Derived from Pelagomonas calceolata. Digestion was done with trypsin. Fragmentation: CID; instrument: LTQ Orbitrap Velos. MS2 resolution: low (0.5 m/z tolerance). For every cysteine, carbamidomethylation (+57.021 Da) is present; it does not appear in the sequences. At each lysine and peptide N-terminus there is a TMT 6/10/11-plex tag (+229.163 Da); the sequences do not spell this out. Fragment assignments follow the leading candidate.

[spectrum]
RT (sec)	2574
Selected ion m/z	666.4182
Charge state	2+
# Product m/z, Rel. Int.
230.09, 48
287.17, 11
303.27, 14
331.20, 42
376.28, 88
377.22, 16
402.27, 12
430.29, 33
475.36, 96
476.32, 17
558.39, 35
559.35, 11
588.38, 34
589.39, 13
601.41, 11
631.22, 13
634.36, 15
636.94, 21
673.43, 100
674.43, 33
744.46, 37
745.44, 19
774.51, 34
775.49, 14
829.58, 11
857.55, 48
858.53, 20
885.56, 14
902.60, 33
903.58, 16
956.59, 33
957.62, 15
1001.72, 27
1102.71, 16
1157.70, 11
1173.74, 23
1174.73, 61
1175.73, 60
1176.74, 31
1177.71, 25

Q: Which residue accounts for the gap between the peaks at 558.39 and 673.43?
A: The residue matching the gap of 115.04 is aspartate (D), residue mass 115.03.

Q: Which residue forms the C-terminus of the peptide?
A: K (lysine).

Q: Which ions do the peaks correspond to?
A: y1 = 376.28 | y2 = 475.36 | y3 = 588.38 | y5 = 774.51 | y6 = 902.60 | y7 = 1001.72 | b1 = 331.20 | b2 = 430.29 | b3 = 558.39 | b4 = 673.43 | b5 = 744.46 | b6 = 857.55 | b7 = 956.59 | y6-17 = 885.56 | a1 = 303.27 | a2 = 402.27 | y1 13C = 377.22 | y2 13C = 476.32 | b3 13C = 559.35 | y3 13C = 589.39 | b4 13C = 674.43 | b5 13C = 745.44 | y5 13C = 775.49 | b6 13C = 858.53 | y6 13C = 903.58 | b7 13C = 957.62

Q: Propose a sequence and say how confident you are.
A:
1) TVQDAIVK [very strong]

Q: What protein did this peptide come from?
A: EF-hand domain-containing protein (PECAL_1P13140, A0A8J2SFN3), residues 1869 to 1876 (shared; other genes: 1).